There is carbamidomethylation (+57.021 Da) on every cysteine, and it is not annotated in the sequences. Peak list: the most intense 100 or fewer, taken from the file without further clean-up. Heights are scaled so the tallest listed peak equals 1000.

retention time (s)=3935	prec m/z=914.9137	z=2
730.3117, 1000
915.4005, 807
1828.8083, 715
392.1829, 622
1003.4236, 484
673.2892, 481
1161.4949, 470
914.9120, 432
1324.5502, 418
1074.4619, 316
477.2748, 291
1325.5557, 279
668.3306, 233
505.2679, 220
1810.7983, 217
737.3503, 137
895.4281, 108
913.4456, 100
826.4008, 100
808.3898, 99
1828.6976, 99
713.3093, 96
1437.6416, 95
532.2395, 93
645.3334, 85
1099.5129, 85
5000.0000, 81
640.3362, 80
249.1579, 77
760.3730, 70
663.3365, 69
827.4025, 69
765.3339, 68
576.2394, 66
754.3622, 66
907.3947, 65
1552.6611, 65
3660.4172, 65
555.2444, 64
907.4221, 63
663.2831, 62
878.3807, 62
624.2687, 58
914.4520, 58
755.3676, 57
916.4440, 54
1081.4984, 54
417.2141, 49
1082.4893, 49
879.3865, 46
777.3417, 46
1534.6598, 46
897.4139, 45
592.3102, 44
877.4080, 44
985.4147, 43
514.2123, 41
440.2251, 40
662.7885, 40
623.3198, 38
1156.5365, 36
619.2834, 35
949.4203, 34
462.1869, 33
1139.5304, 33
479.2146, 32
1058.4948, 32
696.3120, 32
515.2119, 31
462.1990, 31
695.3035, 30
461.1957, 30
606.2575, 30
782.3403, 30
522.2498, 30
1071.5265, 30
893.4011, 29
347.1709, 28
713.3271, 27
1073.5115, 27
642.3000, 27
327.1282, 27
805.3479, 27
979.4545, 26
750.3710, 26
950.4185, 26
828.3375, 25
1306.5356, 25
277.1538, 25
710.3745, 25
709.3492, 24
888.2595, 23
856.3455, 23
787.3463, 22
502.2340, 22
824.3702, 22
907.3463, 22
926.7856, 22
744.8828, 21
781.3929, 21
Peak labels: a2 (249.1579), b2 (277.1538), int. PND (327.1282), y3 (347.1709), b3 (392.1829), y4 (462.1990), a4 (477.2748), int. DIYS (479.2146), b4 (505.2679), y5 (576.2394), a5 (640.3362), y12^2 (662.7885), b5 (668.3306), y6 (673.2892), y7 (730.3117), b6-H2O (737.3503), b7-H2O (808.3898), y15-H2O^2 (824.3702), b7 (826.4008), b7+i (827.4025), b8-H2O (895.4281), p^2 (914.9120), y9-H2O (985.4147), y9 (1003.4236), y10 (1074.4619), b9-H2O (1081.4984), b9 (1099.5129), b10 (1156.5365), y11 (1161.4949), y12-H2O (1306.5356), y12 (1324.5502), y12+i (1325.5557), y13 (1437.6416), y14-H2O (1534.6598), y14 (1552.6611), p (1828.8083)
Rank 1: YIDIYSASWGPNDDGR
Certainty: 0.99
Lower-ranked matches: n/a
Modifications: none
Calculated mass: 1827.8064 Da
Matched intensity: 66%
Backbone bonds with an ion: 11 of 15
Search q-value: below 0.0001
Precursor neutral mass: 1827.813 Da
Order not fixed by the main ion series: Y1-I2, S8-W9, D14-R16

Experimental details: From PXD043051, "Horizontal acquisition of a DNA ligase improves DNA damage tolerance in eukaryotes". Organism of origin: Adineta vaga. Sample details: material: whole animal soluble protein extract. The peptides result from digestion with trypsin. Note that the instrument was timsTOF Pro.